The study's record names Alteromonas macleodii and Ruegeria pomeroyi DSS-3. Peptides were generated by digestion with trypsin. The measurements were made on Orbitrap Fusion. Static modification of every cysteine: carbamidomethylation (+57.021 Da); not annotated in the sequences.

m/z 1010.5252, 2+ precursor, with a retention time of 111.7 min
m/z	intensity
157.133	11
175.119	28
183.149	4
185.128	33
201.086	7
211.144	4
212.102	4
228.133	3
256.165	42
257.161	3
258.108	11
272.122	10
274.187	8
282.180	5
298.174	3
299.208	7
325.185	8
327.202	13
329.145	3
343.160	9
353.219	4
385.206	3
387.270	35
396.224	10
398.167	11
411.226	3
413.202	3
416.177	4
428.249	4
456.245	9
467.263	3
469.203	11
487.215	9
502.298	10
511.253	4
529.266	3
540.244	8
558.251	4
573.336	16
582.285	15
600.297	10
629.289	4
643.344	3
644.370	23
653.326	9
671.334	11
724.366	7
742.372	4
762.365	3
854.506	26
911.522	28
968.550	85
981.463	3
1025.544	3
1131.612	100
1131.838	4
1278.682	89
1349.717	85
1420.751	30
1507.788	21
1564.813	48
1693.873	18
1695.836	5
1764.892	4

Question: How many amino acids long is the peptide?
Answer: Residue count: 21.

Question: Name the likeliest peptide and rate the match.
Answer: ALAAEGSAAFYGGPIAADIVR
How sure: 0.99

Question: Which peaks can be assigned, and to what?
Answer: {"a(2)": 157.133, "y(1)": 175.119, "internal PI-CO": 183.149, "b(2)": 185.128, "internal AE": 201.086, "internal PI": 211.144, "internal GGP": 212.102, "b(3)": 256.165, "y(2)-NH3": 257.161, "internal AEG": 258.108, "internal AAE": 272.122, "y(2)": 274.187, "internal PIA": 282.180, "a(4)": 299.208, "internal GGPI": 325.185, "b(4)": 327.202, "internal AAEG": 329.145, "internal PIAA": 353.219, "internal LAAE": 385.206, "y(3)": 387.270, "a(5)": 428.249, "b(5)": 456.245, "y(4)": 502.298, "y(5)": 573.336, "b(7)-H2O": 582.285, "b(7)": 600.297, "a(8)": 643.344, "y(6)": 644.370, "b(8)-H2O": 653.326, "b(8)": 671.334, "b(9)-H2O": 724.366, "b(9)": 742.372, "y(8)": 854.506, "y(9)": 911.522, "y(10)": 968.550, "y(11)": 1131.612, "y(12)": 1278.682, "y(13)": 1349.717, "y(14)": 1420.751, "y(15)": 1507.788, "y(16)": 1564.813, "y(18)": 1764.892}

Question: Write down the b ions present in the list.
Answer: b2, b3, b4, b5, b7, b8 and b9.